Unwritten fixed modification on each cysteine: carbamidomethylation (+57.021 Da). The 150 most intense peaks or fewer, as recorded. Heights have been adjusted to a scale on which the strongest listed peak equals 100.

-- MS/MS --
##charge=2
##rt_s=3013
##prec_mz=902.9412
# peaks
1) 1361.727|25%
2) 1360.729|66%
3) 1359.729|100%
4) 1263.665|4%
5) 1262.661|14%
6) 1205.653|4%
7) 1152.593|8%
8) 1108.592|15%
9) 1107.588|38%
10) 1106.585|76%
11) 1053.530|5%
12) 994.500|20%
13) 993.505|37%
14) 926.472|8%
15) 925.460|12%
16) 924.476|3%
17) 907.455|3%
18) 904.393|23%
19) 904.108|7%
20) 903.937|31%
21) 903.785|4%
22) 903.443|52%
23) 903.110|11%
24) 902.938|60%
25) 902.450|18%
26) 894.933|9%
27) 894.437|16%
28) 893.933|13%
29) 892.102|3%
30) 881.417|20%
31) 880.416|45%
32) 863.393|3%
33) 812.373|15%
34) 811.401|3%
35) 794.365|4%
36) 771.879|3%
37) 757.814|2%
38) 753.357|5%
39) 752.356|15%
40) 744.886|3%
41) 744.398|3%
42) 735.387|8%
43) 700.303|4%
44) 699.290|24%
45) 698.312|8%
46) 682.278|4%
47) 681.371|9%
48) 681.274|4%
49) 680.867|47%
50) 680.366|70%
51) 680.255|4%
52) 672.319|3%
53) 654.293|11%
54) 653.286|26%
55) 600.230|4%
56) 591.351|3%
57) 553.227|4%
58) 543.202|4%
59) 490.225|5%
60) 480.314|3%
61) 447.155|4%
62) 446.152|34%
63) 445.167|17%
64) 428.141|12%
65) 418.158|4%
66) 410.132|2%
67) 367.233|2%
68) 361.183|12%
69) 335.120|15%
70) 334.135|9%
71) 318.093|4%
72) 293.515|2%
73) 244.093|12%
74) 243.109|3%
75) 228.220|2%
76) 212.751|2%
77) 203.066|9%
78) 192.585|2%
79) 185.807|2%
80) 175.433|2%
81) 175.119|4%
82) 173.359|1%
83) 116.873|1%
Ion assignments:
y1+	175.119
b2+	203.066
N(+0.98)Q internal	244.093
b3+	318.093
y3+	361.183
PGVL internal	367.233
a4+	418.158
b4-H2O+	428.141
b4+	446.152
b4+ M+1	447.155
y4+	490.225
b5+	543.202
b6+	600.230
y5+	653.286
y5+ M+1	654.293
y12++	680.366
y12++ M+1	680.867
b7-H2O+	681.274
y12++ M+2	681.371
b7+	699.290
y13-H2O++	735.387
y13++	744.398
y6+	752.356
y6+ M+1	753.357
b8-H2O+	794.365
b8+	812.373
y7-NH3+	863.393
y7+	880.416
y7+ M+1	881.417
precursor-H2O++	893.933
precursor-H2O++ M+1	894.437
precursor-H2O++ M+2	894.933
precursor++	902.938
precursor++ M+1	903.443
precursor++ M+2	903.937
b9-H2O+	907.455
b9+	925.460
b9+ M+1	926.472
y8+	993.505
y8+ M+1	994.500
b10+	1053.530
y9+	1106.585
y9+ M+1	1107.588
y9+ M+2	1108.592
b11+	1152.593
y10+	1205.653
y11+	1262.661
y11+ M+1	1263.665
y12+	1359.729
y12+ M+1	1360.729
y12+ M+2	1361.727
Proposed sequence: SDN(+0.98)QPGVLIQVYEGER (confidence 0.99)
Precursor neutral mass: 1803.868 Da

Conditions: The sample was prepared from Homo sapiens. Fragmentation mode: HCD.